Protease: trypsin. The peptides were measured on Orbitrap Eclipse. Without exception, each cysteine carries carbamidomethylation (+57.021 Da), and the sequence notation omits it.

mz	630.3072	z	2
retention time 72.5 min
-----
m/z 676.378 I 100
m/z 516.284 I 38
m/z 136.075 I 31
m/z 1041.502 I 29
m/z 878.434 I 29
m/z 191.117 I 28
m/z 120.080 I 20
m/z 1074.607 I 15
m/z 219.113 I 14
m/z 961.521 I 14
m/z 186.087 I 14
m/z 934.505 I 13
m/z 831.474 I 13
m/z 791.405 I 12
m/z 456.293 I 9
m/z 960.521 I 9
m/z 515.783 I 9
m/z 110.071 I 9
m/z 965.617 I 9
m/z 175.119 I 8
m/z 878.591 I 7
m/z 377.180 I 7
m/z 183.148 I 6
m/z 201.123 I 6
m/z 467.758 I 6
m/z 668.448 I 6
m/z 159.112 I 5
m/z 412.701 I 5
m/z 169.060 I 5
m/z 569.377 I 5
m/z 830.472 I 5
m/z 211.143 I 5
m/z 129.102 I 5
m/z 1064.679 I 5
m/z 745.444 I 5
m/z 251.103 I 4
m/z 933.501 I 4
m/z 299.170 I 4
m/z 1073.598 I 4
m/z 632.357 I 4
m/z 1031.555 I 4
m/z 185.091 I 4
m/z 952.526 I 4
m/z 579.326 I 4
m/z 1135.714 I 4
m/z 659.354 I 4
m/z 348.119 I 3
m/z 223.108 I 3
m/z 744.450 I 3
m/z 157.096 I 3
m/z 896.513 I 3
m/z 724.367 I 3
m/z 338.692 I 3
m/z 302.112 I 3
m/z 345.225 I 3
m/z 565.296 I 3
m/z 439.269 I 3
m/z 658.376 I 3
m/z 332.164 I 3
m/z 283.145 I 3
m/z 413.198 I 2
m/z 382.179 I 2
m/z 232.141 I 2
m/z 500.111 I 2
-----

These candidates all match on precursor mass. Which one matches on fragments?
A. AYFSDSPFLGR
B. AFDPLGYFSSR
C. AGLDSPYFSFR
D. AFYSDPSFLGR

D, peptide AFYSDPSFLGR. Looking at matched b and y ions, we get 8 for A, 3 for B, 1 for C and 11 for D.

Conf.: confident
Assigned peaks:
175.12,y1
232.14,y2
345.23,y3
579.33,y5
676.38,y6
338.69,y6^2
791.41,y7
878.43,y8
1041.50,y9
219.11,b2
382.18,b3
659.35,y6-NH3
191.12,a2
157.10,internal PS-CO
185.09,internal PS
223.11,internal YS-CO
251.10,internal YS
120.08,immonium F
136.08,immonium Y